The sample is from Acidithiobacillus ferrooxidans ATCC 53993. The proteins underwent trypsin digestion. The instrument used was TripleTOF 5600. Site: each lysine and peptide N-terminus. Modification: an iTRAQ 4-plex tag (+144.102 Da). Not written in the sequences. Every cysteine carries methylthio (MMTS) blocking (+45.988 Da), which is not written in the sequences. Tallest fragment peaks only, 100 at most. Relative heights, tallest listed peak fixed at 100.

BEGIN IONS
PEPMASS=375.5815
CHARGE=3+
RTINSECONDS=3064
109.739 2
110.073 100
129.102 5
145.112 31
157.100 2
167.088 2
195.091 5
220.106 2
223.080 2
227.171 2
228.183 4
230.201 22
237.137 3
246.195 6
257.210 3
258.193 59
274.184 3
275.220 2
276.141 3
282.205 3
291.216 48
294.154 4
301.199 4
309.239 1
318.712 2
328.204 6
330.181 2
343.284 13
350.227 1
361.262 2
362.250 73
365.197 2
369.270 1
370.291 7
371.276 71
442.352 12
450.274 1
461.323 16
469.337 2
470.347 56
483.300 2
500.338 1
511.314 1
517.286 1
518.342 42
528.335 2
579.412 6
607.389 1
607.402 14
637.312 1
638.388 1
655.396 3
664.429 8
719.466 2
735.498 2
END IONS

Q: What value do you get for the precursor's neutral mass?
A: 1123.723 Da [(m/z − 1.00728) × 3].

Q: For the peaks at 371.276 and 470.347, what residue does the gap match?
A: It works out to 99.071, which fits valine (V) (residue mass 99.068).

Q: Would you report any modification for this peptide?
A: The answer is no.

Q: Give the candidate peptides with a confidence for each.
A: LIVHGVAK (99%)

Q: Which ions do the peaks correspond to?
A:
110.073: imm. H
230.201: a1
237.137: VH internal
258.193: b1
274.184: y1-NH3
291.216: y1
294.154: VHG internal
328.204: y5^2+
343.284: a2
362.250: y2
371.276: b2
442.352: a3
461.323: y3
470.347: b3
518.342: y4
579.412: a4
607.402: b4
655.396: y5
664.429: b5

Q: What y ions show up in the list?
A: y1, y2, y3, y4 and y5.

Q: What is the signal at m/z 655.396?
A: The ion at m/z 655.396 is y5, corresponding to the last 5 residues (HGVAK), charge 1+.

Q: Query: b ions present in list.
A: b1, b2, b3, b4 and b5.

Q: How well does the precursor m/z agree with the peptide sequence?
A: Calc. m/z 375.5846, error -8.4 ppm.